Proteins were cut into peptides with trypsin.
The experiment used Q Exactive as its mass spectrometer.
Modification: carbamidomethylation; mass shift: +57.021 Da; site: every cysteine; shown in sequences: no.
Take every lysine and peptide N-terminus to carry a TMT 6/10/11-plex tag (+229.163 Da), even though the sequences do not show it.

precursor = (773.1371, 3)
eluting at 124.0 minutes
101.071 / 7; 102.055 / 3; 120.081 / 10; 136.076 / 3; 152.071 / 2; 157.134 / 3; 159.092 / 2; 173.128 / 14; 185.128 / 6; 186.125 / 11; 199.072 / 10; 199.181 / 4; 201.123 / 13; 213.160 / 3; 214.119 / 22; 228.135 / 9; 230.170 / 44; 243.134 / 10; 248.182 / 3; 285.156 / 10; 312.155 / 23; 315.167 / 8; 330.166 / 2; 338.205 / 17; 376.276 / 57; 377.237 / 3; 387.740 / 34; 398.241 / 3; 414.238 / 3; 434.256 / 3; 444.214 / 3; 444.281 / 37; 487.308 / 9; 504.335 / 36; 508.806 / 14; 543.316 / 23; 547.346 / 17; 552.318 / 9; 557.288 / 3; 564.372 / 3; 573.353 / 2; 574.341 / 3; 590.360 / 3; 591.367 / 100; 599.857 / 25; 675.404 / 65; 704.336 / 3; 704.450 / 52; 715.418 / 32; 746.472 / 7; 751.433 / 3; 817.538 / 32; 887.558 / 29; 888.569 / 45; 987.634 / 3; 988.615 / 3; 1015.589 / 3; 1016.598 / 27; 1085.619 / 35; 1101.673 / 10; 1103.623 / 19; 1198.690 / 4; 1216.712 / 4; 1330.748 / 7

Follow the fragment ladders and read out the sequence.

The precursor's neutral mass is 2316.389 Da, given m/z 773.1371 and charge 3+.

From a start of water plus a proton (19.018), the y ions read from the C-terminal end:
y1 376.276: +357.258 = K(+229.16)
y2 504.335: +128.059 = Q
y3 591.367: +87.032 = S
y4 704.450: +113.083 = L/I
y5 817.538: +113.088 = L/I
y6 888.569: +71.031 = A
y7 987.634: +99.065 = V
y8 1101.673: +114.039 = N
Last y ion to whole peptide (MH+): 1215.72 = an unresolved gap

b series, N-terminal end first, starting from the mass of a proton (1.007):
b1 377.237: +376.230 = F with the terminal +229.16
b2 434.256: +57.019 = G
b3 547.346: +113.090 = L/I
b4 675.404: +128.058 = Q
b6 887.558: +212.154 = a gap that could be L/I + V
b7 1016.598: +129.040 = E
b8 1103.623: +87.025 = S
b9 1216.712: +113.089 = L/I
b10 1330.748: +114.036 = N

That gives FGLQ[212.154 Da]ESLNVALLSQK; these steps do not settle the rest. L stands for leucine or isoleucine, which have the same mass.

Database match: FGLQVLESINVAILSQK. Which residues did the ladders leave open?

212.154 Da is VL, whose residues add up to 212.152.
The whole peptide comes to 2316.382 Da, against 2316.389 measured.

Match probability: 99%
Assignments:
101.071,immonium Q
102.055,immonium E
120.081,immonium F
157.134,internal AI-CO
173.128,internal SI-CO
185.128,internal AI
186.125,internal NV-CO
201.123,internal SI
213.160,internal VL
214.119,internal NV
228.135,internal QV
230.170,intact tag
243.134,internal LE
285.156,internal NVA
312.155,internal LES-H2O
315.167,internal SIN
330.166,internal LES
376.276,y1
377.237,b1
398.241,internal GLQV
434.256,b2
487.308,y2-NH3
504.335,y2
547.346,b3
573.353,y3-H2O
574.341,y3-NH3
591.367,y3
675.404,b4
704.450,y4
817.538,y5
887.558,b6
888.569,y6
987.634,y7
1016.598,b7
1085.619,b8-H2O
1101.673,y8
1103.623,b8
1198.690,b9-H2O
1216.712,b9
1330.748,b10